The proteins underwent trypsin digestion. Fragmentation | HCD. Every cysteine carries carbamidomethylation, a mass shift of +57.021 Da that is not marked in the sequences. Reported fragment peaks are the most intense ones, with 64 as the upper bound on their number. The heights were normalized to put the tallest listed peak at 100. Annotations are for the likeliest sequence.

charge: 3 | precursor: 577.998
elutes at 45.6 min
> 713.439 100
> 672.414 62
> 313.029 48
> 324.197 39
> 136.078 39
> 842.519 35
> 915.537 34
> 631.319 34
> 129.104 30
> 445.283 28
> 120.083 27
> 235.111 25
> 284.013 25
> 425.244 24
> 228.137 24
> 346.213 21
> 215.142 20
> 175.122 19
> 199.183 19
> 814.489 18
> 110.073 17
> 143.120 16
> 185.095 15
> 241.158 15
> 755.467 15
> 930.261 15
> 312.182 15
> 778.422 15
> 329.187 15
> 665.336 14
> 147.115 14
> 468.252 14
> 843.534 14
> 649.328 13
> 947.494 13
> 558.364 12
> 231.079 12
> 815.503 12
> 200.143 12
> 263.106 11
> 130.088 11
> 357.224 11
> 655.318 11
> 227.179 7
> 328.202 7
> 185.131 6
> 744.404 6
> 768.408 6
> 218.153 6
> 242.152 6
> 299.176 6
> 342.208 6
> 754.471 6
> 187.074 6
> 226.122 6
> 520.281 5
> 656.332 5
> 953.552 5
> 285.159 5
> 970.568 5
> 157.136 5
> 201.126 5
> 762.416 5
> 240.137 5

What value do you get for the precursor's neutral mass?
Neutral mass: 1730.972 Da; formula: (m/z − 1.00728) × 3.

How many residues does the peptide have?
The peptide has 15 residues.

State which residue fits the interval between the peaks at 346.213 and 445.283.
The match is valine (V): gap 99.070, residue mass 99.068.

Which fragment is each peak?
{"147.115": "y1+ +K", "218.153": "y2+ +A", "346.213": "y3+ +Q", "445.283": "y4+ +V", "558.364": "y5+ +L", "672.414": "y6+ +N", "842.519": "y8+ +GI", "649.328": "b5+", "762.416": "b6+ +I", "947.494": "b8+ +QG", "129.104": "y1-H2O+", "130.088": "y1-NH3+", "200.143": "y2-H2O+", "201.126": "y2-NH3+", "328.202": "y3-H2O+", "329.187": "y3-NH3+", "953.552": "y9-NH3+", "468.252": "b4-H2O+", "631.319": "b5-H2O+", "744.404": "b6-H2O+", "215.142": "a2+", "285.159": "int(GIN)", "299.176": "int(IQG)", "520.281": "int(IKN[Deamidated]Y)", "136.078": "Imm-Y"}

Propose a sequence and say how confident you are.
EIKN[Deamidated]YIQGINLVQAK
Assignment confidence: 0.99

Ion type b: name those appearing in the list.
b5, b6 and b8.

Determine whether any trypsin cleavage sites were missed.
1, namely after K3.